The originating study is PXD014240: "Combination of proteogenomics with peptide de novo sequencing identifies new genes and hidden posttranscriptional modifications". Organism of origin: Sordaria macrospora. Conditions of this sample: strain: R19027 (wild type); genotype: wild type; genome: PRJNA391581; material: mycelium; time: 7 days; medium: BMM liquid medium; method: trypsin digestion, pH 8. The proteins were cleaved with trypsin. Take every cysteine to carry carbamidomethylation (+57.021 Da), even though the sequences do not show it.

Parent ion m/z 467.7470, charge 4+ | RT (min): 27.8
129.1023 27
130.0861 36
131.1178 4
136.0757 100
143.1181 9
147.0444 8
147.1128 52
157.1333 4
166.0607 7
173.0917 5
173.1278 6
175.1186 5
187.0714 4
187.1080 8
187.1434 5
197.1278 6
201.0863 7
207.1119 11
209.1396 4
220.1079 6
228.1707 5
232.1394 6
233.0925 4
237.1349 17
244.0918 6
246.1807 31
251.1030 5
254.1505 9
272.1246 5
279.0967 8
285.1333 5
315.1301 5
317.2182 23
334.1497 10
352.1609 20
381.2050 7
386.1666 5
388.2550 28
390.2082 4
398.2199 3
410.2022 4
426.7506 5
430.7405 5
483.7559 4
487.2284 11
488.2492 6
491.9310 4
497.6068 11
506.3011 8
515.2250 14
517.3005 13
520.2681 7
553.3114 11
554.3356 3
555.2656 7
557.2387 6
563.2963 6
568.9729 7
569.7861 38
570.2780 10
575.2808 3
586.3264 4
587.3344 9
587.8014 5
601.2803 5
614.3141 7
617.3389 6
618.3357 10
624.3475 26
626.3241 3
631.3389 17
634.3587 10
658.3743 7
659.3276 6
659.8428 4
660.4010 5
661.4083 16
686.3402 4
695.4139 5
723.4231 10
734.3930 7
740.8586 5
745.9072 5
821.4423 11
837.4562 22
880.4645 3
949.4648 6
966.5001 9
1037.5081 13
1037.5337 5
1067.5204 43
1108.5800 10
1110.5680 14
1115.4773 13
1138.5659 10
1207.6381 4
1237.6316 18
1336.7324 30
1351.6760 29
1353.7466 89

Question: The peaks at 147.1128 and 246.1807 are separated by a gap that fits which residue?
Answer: With a residue mass of 99.0684, valine (V) matches the gap of 99.0679.

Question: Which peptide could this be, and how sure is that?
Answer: YDVHPLRGEAVNEAAVK - 99%

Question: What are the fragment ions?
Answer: 129.1023: y1-18; 130.0861: y1-17; 136.0757: immonium Y; 147.1128: y1; 173.0917: internal EA-28; 187.0714: internal GE; 201.0863: internal EA; 209.1396: internal VH-28; 228.1707: y2-18; 237.1349: internal VH; 244.0918: internal NE; 246.1807: y2; 251.1030: a2; 272.1246: internal EAA; 279.0967: b2; 315.1301: internal NEA; 317.2182: y3; 352.1609: internal DVH; 386.1666: internal NEAA; 388.2550: y4; 487.2284: a4; 497.6068: y14^3; 515.2250: b4; 517.3005: y5; 553.3114: internal PLRGE; 568.9729: y16^3; 569.7861: b10^2; 614.3141: y6-17; 624.3475: internal PLRGEA; 631.3389: y6; 740.8586: b13^2; 745.9072: y14^2; 1067.5204: b9; 1110.5680: a10; 1138.5659: b10; 1237.6316: b11; 1336.7324: y13-17; 1351.6760: b12; 1353.7466: y13

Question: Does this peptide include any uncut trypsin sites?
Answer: Number missed: 1, directly after R7.

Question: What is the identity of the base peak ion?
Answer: m/z 136.0757 is immonium Y: the immonium ion of tyrosine.

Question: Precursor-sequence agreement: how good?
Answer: Theoretical m/z 467.7470; mass error 0.0 ppm.